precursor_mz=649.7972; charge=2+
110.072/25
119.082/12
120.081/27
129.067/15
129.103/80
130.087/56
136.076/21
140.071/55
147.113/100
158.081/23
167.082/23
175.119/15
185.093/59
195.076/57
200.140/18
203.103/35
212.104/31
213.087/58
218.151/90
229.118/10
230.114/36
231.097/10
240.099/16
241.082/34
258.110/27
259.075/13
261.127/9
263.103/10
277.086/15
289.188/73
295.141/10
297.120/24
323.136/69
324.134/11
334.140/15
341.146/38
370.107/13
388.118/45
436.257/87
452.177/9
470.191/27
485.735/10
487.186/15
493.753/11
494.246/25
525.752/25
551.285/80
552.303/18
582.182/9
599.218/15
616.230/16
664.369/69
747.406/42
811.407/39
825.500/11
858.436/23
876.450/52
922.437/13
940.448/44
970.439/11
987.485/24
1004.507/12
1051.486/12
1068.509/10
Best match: ETQEM[+15.9949]LDFAAK (likely, 65%); ETQEM[+15.9949]IDFAAK (long shot, 35%)
These differ only by I and L, which have the same mass.
Peak identities for the leading candidate: 120.081 Imm-F, 129.103 y1-H2O, 130.087 y1-NH3, 147.113 y1, 200.140 y2-H2O, 203.103 a2, 212.104 internal-TQ-H2O, 213.087 b2-H2O, 218.151 y2, 229.118 internal-LD, 230.114 internal-TQ, 231.097 b2, 240.099 internal-QE-H2O, 258.110 internal-QE, 259.075 internal-EM[+15.9949]-H2O, 261.127 internal-M[+15.9949]L, 263.103 internal-DF, 277.086 internal-EM[+15.9949], 289.188 y3, 334.140 internal-DFA, 341.146 b3-H2O, 436.257 y4, 470.191 b4-H2O, 525.752 y9-H2O++, 551.285 y5, 664.369 y6, 747.406 y7-CH4SO, 811.407 y7, 876.450 y8-CH4SO, 922.437 y8-H2O, 940.448 y8, 1004.507 y9-CH4SO, 1051.486 y9-NH3, 1068.509 y9

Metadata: Peptides were generated by digestion with trypsin. Ions fragmented via HCD.